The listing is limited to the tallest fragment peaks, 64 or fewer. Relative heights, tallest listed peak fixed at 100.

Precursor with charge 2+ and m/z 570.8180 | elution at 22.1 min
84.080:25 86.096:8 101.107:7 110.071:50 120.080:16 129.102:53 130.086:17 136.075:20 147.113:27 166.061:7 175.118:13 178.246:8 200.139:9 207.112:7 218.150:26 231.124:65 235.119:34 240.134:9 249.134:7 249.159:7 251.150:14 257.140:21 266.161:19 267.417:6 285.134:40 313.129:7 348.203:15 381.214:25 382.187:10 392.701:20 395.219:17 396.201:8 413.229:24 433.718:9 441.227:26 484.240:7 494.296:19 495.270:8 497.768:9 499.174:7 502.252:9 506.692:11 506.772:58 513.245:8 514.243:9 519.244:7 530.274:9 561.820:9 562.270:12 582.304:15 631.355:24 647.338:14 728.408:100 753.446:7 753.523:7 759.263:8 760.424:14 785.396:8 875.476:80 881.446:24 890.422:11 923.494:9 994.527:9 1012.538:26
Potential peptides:
1) KHFPHIYAK - 99%
Formula: C56H81N15O11
Calculated mass: 1139.6240 Da
Cleavages seen: 8 of 8
Precursor neutral mass: 1139.621 Da
Order not shown by the fragments: none
Ions assigned:
728.408 → y6
875.476 → y7
506.772 → y8^2
129.102 → y1-H2O
110.071 → imm(H)
285.134 → internal-HF
235.119 → internal-PH
147.113 → y1
1012.538 → y8
218.150 → y2
381.214 → y3
84.080 → imm(K-NH3)
413.229 → b3
631.355 → y5
257.140 → internal-HF-CO
136.075 → imm(Y)
494.296 → y4
266.161 → b2
395.219 → b3-H2O
130.086 → y1-NH3
120.080 → imm(F)
582.304 → internal-PHIYA
348.203 → internal-PHI
647.338 → b5
760.424 → b6
251.150 → internal-HI
382.187 → internal-HFP
200.139 → y2-H2O
923.494 → b7
497.768 → b8^2
994.527 → b8
86.096 → imm(L/I)
396.201 → b3-NH3
495.270 → internal-FPHI
249.134 → b2-NH3
519.244 → internal-HFPH
101.107 → a1

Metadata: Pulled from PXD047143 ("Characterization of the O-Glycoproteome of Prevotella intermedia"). Taxonomy: Prevotella intermedia ATCC 25611 = DSM 20706. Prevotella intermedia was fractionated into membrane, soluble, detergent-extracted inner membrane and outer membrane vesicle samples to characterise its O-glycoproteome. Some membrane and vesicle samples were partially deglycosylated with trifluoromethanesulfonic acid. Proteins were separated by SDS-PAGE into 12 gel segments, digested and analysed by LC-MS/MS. Recorded for this sample: strain: ATCC 25611. Proteolysis was carried out with trypsin. The mass spectrometer was Orbitrap Fusion Lumos.